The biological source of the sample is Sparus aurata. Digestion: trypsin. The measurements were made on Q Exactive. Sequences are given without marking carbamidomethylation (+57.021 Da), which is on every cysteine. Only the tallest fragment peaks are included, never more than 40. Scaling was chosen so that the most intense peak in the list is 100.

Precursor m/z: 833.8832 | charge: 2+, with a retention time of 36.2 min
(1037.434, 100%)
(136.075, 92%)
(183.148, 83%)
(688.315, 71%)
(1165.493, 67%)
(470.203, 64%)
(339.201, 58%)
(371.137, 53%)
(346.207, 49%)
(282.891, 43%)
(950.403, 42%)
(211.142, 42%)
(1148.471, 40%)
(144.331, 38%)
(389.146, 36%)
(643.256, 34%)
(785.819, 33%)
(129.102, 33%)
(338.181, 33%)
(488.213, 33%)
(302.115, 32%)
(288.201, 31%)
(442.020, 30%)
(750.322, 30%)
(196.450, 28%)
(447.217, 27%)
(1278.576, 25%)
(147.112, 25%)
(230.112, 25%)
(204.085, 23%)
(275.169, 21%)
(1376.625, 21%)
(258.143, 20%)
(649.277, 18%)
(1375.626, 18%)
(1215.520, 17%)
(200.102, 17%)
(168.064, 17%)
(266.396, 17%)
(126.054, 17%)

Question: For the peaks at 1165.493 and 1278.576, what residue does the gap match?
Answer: The spacing comes out at 113.083. That corresponds to leucine or isoleucine (L/I), residue mass 113.084.

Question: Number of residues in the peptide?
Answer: 16 residues in total.

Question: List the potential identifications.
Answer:
1) AGYPIQSAETSDNGEK	99%

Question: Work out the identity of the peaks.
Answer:
mz,ion
129.102,y1-H2O
136.075,imm. Y
147.112,y1
258.143,y2-H2O
339.201,PIQ internal
447.217,y4
649.277,y6
688.315,y13++
750.322,y7
950.403,y9
1037.434,y10
1148.471,y11-NH3
1165.493,y11
1278.576,y12
1375.626,y13
1376.625,y13 iso1

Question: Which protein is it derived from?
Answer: Zinc finger CCCH-type containing 11A (zc3h11a, A0A671UBU3), residues 241 to 256.

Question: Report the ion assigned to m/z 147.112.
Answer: At m/z 147.112 the ion is y1, which denotes the last residue (K), charge 1+.

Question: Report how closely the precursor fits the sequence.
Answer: Theory gives m/z 833.8814; the error is then +2.2 ppm.

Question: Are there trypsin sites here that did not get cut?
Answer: Count: 0.